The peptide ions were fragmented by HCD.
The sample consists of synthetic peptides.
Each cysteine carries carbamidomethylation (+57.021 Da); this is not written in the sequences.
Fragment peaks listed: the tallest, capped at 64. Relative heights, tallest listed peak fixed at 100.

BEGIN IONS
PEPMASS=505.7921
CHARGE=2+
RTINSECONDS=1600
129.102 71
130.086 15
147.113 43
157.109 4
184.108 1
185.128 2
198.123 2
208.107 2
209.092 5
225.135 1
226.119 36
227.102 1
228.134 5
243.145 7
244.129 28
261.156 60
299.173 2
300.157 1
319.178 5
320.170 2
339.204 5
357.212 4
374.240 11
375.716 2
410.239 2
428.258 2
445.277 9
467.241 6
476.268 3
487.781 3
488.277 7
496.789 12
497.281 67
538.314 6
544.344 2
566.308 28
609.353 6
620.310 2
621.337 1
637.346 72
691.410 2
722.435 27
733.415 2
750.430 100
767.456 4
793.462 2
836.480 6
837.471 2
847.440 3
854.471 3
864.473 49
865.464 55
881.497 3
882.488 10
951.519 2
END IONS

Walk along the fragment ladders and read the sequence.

Precursor neutral mass is 1009.570 Da (m/z 505.7921, charge state 2+).

The y series goes from the C-terminus, and its starting value is water plus a proton (19.018):
y1 147.113: +128.095 = K
y2 261.156: +114.043 = N
y3 374.240: +113.084 = L/I
y4 445.277: +71.037 = A
y5 544.344: +99.067 = V
y6 691.410: +147.066 = F
y7 854.471: +163.061 = Y
The whole peptide (MH+) lies 156.11 above the last y ion, matching R

The b ladder begins at 1.007 (a proton) and is read from the N-terminus:
b2 320.170: +319.163 = maybe R + Y; order not shown
b3 467.241: +147.071 = F
b4 566.308: +99.067 = V
b5 637.346: +71.038 = A
b6 750.430: +113.084 = L/I
b7 864.473: +114.043 = N
Last b ion to whole peptide (MH+, less water): 128.09 = K

The sequence assigned to this spectrum is RYFVALNK, and its computed mass is 1009.571 Da. The mass differences alone cannot distinguish L from I.

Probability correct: 99%
Peak labels: {"y1-H2O": 129.102, "y1-NH3": 130.086, "y1": 147.113, "AL internal": 185.128, "LN internal": 228.134, "y2-H2O": 243.145, "y2-NH3": 244.129, "y2": 261.156, "ALN internal": 299.173, "b5++": 319.178, "b2": 320.170, "y3-NH3": 357.212, "y3": 374.240, "b6++": 375.716, "y4": 445.277, "b3": 467.241, "p-H2O++": 496.789, "p-NH3++": 497.281, "a4": 538.314, "y5": 544.344, "b4": 566.308, "a5": 609.353, "b5": 637.346, "y6": 691.410, "a6": 722.435, "b6": 750.430, "a7": 836.480, "b7-NH3": 847.440, "y7": 854.471, "b7": 864.473}